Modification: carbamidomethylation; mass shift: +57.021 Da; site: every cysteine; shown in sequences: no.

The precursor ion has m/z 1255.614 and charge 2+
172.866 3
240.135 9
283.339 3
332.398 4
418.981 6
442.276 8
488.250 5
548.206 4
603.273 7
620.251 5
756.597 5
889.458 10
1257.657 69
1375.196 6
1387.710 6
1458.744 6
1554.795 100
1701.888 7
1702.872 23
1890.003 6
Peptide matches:
1) GSLFTDSTFPAEPASLGFNELGPR 60%
Assigned peaks: 240.135 -> b3-H2O | 442.276 -> y4 | 488.250 -> b5-H2O | 603.273 -> b6-H2O | 889.458 -> y8 | 1257.657 -> y12 | 1554.795 -> y15 | 1701.888 -> y16

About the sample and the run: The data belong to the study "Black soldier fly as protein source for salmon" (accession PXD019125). Source species: Salmo salar. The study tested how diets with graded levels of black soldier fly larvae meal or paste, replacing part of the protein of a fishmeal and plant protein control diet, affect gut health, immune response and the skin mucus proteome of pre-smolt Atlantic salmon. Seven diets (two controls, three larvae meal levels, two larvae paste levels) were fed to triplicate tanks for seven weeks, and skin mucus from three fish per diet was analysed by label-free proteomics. Skin mucus soluble protein (20 µg in PBS, pH 8 with ammonium bicarbonate) digested with trypsin overnight; nanoLC (Ultimate 3000) coupled to Q Exactive LC-MS/MS; MaxQuant label-free (MaxLFQ) quantification against salmon proteome. Sample details: material: skin mucus; time: 7 weeks of feeding. The digest was prepared with trypsin. Instrument and fragmentation method: Q Exactive, HCD.